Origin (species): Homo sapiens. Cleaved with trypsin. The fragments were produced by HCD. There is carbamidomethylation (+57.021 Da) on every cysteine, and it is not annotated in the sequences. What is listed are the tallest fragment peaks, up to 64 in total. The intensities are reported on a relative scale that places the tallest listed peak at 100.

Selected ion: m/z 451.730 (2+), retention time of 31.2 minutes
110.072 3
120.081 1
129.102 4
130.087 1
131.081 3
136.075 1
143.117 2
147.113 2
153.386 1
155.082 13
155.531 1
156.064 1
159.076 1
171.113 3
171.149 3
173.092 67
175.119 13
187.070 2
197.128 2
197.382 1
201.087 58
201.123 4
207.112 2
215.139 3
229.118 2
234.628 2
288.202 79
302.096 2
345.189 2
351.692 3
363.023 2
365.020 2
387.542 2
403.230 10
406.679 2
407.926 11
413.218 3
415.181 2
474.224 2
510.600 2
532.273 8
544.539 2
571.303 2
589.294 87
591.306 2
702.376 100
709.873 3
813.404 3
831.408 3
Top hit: AQ[Deamidated]LGEDIR, firm, 99%
Modifications: deamidation on Q2
Molecular formula: C37H63N11O15
Matched intensity: 84%
Bonds covered: 6 of 7
Source protein: Protein TFG (TFG, Q92734)
Location: 15-22
Organism: Homo sapiens
Precursor neutral mass: 901.445 Da
Order not shown by the fragments: A1-Q2
Annotation:
y1	175.119
y2	288.202
y3	403.230
y4	532.273
y5	589.294
y6	702.376
y6++	351.692
b2	201.087
y7-H2O	813.404
a2	173.092
internal LG-CO	143.117
internal GE-CO	159.076
internal LG	171.113
internal GE	187.070
internal DI-CO	201.123
internal DI	229.118
internal GED	302.096
internal LGED	415.181